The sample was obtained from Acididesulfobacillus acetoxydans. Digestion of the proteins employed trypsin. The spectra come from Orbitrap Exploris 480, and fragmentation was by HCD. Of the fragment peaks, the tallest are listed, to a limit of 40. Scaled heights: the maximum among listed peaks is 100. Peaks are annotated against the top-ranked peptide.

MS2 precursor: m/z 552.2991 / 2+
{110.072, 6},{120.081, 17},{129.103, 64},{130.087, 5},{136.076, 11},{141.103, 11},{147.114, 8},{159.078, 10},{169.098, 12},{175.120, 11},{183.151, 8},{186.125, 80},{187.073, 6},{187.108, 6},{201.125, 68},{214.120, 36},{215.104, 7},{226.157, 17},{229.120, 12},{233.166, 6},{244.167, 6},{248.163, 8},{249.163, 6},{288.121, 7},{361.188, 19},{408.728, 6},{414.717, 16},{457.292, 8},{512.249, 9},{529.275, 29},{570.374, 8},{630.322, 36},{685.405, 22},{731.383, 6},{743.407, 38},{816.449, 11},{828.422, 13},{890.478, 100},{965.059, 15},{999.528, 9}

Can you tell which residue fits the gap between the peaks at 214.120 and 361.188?
The distance between the peaks is 147.068, which fits the residue mass of phenylalanine (F), 147.068.

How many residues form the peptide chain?
9 residues in total.

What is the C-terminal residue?
Arginine, symbol R.

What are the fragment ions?
175.120: y(1) +R, 529.275: y(4) +PQE, 630.322: y(5) +T, 743.407: y(6) +L, 890.478: y(7) +F, 214.120: b(2) +NV, 361.188: b(3) +F, 512.249: y(4)-17, 186.125: a(2), 120.081: immonium F

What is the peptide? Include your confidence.
NVFLTPQER, 0.99

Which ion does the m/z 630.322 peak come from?
m/z 630.322 is identified as y(5), representing the last 5 residues (TPQER), charge 1+.

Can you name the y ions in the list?
y1, y4, y5, y6 and y7.

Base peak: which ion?
The ion y(7) gives the peak at m/z 890.478; it corresponds to the last 7 residues (FLTPQER), charge 1+.

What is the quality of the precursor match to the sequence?
Computed m/z 552.2958, giving +5.9 ppm error.